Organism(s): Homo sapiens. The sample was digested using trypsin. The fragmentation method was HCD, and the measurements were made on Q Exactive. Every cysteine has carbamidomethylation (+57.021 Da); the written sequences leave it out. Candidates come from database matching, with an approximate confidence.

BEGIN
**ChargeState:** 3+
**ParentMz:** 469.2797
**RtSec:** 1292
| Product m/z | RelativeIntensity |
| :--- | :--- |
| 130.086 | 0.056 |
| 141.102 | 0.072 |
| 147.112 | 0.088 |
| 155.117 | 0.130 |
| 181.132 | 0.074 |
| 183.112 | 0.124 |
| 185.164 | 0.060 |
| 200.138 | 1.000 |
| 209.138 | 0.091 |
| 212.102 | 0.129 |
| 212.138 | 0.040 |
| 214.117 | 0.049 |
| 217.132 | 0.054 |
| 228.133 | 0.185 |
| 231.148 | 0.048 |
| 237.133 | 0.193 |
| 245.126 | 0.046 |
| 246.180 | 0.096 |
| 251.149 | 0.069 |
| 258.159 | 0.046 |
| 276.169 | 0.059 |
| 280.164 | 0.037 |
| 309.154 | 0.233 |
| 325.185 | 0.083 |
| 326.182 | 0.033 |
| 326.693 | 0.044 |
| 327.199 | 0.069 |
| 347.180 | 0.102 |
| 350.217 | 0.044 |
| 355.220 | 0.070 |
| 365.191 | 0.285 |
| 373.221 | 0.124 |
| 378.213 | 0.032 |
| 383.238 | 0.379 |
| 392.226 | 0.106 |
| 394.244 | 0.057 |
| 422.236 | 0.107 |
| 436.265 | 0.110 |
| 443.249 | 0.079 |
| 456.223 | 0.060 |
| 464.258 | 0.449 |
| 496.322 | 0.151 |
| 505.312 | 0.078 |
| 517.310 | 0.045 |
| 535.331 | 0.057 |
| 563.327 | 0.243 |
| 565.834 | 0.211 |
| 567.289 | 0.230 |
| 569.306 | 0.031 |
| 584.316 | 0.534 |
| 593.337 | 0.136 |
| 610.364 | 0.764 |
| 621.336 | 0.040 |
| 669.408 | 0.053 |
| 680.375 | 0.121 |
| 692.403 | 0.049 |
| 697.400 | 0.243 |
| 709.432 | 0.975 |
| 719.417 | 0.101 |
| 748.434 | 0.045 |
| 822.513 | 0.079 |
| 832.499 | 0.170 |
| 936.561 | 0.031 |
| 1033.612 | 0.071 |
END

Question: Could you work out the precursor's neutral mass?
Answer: Result 1404.817 Da; calc: (m/z − 1.00728) × 3.

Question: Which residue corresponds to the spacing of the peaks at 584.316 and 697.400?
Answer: The gap is 113.084, which matches leucine or isoleucine (L/I), residue mass 113.084.

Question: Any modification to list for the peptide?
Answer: No, there is none to report.

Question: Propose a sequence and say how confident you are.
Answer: KFPPNIVNIHVK [confident]

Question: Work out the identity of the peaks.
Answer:
| m/z | ion |
|---|---|
| 200.138 | int. NI-CO |
| 709.432 | y(6) |
| 610.364 | y(5) |
| 584.316 | b(5) |
| 464.258 | int. VNIH |
| 383.238 | y(3) |
| 365.191 | int. NIH |
| 697.400 | b(6) |
| 309.154 | int. PPN |
| 567.289 | b(5)-NH3 |
| 565.834 | y(10)^2 |
| 237.133 | int. HV |
| 228.133 | int. NI |
| 496.322 | y(4) |
| 593.337 | y(5)-NH3 |
| 212.102 | int. PN |
| 373.221 | b(3) |
| 680.375 | b(6)-NH3 |
| 422.236 | int. PPNI |
| 246.180 | y(2) |
| 209.138 | int. HV-CO |
| 147.112 | y(1) |
| 325.185 | int. PNI |
| 822.513 | y(7) |
| 1033.612 | y(9) |
| 355.220 | y(6)^2 |
| 251.149 | int. IH |
| 327.199 | int. NIV |
| 456.223 | int. FPPN |
| 276.169 | b(2) |
| 130.086 | y(1)-NH3 |
| 217.132 | int. FP-CO |
| 669.408 | a(6) |
| 692.403 | y(6)-NH3 |
| 214.117 | int. VN |
| 245.126 | int. FP |
| 258.159 | b(2)-H2O |
| 517.310 | y(9)^2 |
| 350.217 | int. IHV |
| 936.561 | y(8) |

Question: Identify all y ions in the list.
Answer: y1, y2, y3, y4, y5, y6, y7, y8, y9 and y10.

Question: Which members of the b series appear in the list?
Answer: b2, b3, b5 and b6.

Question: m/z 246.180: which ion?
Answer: m/z 246.180 is assigned as y(2), that is, the last 2 residues (VK), charge 1+.

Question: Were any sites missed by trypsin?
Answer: 1, namely after K1.